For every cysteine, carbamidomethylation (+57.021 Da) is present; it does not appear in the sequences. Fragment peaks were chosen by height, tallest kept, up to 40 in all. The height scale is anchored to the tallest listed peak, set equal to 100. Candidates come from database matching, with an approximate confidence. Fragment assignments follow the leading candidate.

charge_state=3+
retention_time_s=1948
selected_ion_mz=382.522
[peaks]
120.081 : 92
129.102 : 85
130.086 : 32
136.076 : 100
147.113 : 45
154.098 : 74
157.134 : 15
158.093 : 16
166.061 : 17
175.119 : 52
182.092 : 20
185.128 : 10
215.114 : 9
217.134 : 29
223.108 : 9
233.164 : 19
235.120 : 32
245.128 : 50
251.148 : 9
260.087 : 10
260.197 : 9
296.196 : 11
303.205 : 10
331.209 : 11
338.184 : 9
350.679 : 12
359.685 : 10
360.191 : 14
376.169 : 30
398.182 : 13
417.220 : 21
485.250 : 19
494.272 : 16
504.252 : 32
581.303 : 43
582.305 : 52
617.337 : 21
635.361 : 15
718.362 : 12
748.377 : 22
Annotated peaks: 136.076 (immonium Y) | 158.093 (y1-NH3) | 175.119 (y1) | 398.182 (b3) | 417.220 (y4) | 504.252 (y5) | 617.337 (y6) | 748.377 (y7)
Best hit: YPHMLSGGQR
Chance of being right: 0.99
PTMs: none
Elemental formula: C49H76N16O14S
From protein: Oligopeptide/dipeptide ABC transporter, ATP-binding protein (TDE_1076, Q73NS6)
Observed mass: 1144.544 Da
Order not fixed by the main ion series: Y1-H3, G7-Q9

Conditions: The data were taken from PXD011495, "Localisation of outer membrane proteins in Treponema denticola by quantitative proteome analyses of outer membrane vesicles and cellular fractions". Sampled organism(s): Treponema denticola ATCC 35405. Sample conditions: strain: ATCC 35405. Enzyme used for proteolysis: trypsin. The instrument used was Q Exactive.